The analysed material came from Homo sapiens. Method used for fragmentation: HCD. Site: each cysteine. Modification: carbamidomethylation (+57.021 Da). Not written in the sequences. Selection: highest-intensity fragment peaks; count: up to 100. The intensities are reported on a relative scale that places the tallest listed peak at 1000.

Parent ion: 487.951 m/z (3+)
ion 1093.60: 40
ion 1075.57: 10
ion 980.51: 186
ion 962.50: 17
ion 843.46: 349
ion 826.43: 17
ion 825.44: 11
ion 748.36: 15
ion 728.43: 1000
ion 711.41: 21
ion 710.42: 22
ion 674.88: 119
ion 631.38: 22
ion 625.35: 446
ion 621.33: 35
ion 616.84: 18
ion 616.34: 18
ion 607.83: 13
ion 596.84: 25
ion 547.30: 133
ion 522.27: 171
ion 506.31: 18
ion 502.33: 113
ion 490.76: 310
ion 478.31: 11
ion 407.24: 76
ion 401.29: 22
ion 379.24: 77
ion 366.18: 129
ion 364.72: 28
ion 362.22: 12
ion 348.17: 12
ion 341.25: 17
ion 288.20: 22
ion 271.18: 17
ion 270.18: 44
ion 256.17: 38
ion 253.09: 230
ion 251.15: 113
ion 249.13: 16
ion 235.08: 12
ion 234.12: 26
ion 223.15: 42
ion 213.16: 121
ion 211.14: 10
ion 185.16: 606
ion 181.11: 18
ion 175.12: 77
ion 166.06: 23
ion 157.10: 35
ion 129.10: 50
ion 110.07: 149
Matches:
* LVGVLHDPETLLR	very strong
Modifications: none
Molecular formula: C66H112N18O19
Calculated mass: 1460.8351 Da
Share of listed intensity explained: 90%
Protein: Porphobilinogen deaminase (HMBS, P08397)
Neutral mass: 1460.831 Da
Order taken from the database: none
Explained peaks: 110.07 Imm-H | 129.10 internal VG-CO | 157.10 internal VG | 175.12 y_1 | 185.16 a_2 | 213.16 b_2 | 223.15 internal LH-CO | 251.15 internal LH | 253.09 internal HD | 256.17 internal VGV | 270.18 b_3 | 271.18 y_2-NH3 | 288.20 y_2 | 364.72 y_6²⁺ | 366.18 internal LHD | 401.29 y_3 | 407.24 internal GVLH | 490.76 y_8²⁺ | 502.33 y_4 | 547.30 y_9²⁺ | 596.84 y_10²⁺ | 616.34 y_11-H2O²⁺ | 616.84 y_11-H2O²⁺ M+1 | 625.35 y_11²⁺ | 631.38 y_5 | 674.88 y_12²⁺ | 710.42 y_6-H2O | 711.41 y_6-NH3 | 728.43 y_6 | 825.44 y_7-H2O | 826.43 y_7-NH3 | 843.46 y_7 | 962.50 y_8-H2O | 980.51 y_8 | 1093.60 y_9